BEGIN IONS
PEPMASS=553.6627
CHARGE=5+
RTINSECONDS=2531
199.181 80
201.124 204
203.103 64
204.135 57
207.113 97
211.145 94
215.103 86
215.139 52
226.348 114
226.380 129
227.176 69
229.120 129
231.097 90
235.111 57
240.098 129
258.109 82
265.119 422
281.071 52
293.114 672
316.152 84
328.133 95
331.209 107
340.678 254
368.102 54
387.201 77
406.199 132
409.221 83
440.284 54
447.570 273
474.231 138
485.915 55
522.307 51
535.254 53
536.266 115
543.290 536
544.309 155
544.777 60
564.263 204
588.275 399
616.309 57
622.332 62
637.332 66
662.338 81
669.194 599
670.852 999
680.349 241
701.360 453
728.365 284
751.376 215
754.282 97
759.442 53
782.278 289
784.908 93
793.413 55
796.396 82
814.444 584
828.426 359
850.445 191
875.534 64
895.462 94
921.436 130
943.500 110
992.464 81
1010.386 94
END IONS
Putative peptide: C[Pyro-carbamidomethyl]HSADDILDVSLDPQERPQHVHGR 40%
Marked peaks: [(670.852, "y11^2+"), (447.570, "y11^3+"), (728.365, "y12^2+ +D"), (485.915, "y12^3+"), (784.908, "y13^2+ +L"), (828.426, "y14^2+ +S"), (281.071, "b2 +C[Pyro-carbamidomethyl]H"), (368.102, "b3 +S"), (669.194, "b6 +ADD"), (782.278, "b7 +I"), (1010.386, "b9 +LD"), (662.338, "y11-NH3^2+"), (754.282, "a7"), (316.152, "internal-SLD")]

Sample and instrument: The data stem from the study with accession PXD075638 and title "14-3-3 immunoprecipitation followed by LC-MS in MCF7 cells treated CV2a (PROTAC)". Species sampled: Homo sapiens. The study tests whether a molecular glue-based PROTAC (CV2a), linking a 14-3-3/ERα stabilizer to a VHL ligand, stabilizes the 14-3-3/ERα complex in cells. MCF7 cells were treated with vehicle (DMSO) or 10 µM CV2a for 6 or 24 h, and endogenous 14-3-3 was immunoprecipitated and its interactors were profiled by label-free LC-MS/MS. Protein digestion was performed with trypsin. For these measurements the instrument was Orbitrap Exploris 480 and fragmentation was done by HCD.